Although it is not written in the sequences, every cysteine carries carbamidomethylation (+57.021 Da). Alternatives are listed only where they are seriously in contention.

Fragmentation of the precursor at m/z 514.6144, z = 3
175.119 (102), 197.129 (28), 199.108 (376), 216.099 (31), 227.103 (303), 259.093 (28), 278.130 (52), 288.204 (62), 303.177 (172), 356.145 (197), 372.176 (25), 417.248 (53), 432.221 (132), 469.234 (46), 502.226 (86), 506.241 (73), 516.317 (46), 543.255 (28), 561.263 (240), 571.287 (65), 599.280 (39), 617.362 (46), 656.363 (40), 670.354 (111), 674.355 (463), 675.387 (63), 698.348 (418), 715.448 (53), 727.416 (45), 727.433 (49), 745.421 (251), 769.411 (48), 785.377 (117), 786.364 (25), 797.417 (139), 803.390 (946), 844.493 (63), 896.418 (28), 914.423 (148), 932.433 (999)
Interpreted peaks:
175.119  y1
288.204  y2
417.248  y3
502.226  b4
516.317  y4
571.287  a5
599.280  b5
617.362  y5
670.354  a6
698.348  b6
727.416  y7-H2O
745.421  y7
797.417  b7
844.493  y8
Hits:
* ERDTPVVAGTVEIR	99%
Calculated mass: 1540.8209 Da
Precursor error: +0.3 ppm
Share of listed intensity explained: 24%
Bonds covered: 9 of 13
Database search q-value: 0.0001

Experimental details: Species in the dataset: Spodoptera frugiperda and Trichoplusia ni. Experimental condition: strain: High Five; material: cells; extract: tryptic peptides, high pH reversed-phase prefractionated; method: MaxQuant Andromeda peak list, HCD FTMS. Enzyme: trypsin. Fragment peaks have been charge-reduced to 1+ wherever their charge could be determined.